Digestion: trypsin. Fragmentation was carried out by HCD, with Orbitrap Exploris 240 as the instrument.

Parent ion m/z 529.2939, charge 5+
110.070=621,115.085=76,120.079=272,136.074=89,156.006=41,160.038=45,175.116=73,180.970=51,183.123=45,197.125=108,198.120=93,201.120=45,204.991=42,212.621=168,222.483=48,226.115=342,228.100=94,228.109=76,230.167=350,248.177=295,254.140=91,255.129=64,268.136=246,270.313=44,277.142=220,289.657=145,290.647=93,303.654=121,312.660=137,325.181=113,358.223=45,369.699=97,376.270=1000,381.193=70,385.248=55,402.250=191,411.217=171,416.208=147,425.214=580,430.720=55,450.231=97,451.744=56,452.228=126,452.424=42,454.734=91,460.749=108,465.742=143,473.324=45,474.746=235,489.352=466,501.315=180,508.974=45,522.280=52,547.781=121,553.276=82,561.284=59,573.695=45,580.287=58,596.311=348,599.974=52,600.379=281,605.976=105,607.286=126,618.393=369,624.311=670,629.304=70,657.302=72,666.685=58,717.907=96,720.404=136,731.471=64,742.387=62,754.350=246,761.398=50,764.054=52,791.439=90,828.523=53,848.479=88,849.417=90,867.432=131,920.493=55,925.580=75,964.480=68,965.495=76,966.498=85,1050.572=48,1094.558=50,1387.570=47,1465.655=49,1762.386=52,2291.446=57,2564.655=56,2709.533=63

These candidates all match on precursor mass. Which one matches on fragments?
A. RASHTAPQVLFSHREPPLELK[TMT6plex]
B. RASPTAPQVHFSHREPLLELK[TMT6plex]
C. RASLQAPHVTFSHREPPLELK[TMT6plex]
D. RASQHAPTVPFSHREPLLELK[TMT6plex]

RASHTAPQVLFSHREPPLELK[TMT6plex], listed as A. Ion types: b and y; matched: 15 for A, 3 for B, 7 for C and 8 for D.

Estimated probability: 99%
Annotation: 110.070 is H immonium | 120.079 is F immonium | 198.120 is internal PQ-CO | 226.115 is internal PQ | 230.167 is whole tag | 268.136 is b5-H2O^2 | 277.142 is b5^2 | 303.654 is b6-H2O^2 | 312.660 is b6^2 | 325.181 is internal PQV | 376.270 is y1 | 381.193 is internal SHR | 416.208 is b8-H2O^2 | 425.214 is b8^2 | 452.228 is b4 | 465.742 is b9-H2O^2 | 474.746 is b9^2 | 489.352 is y2 | 522.280 is b10-H2O^2 | 553.276 is b5 | 596.311 is b11-NH3^2 | 600.379 is y3-H2O | 607.286 is b6-NH3 | 618.393 is y3 | 624.311 is b6 | 717.907 is y10^2 | 731.471 is y4 | 791.439 is y11^2 | 828.523 is y5 | 849.417 is b8 | 925.580 is y6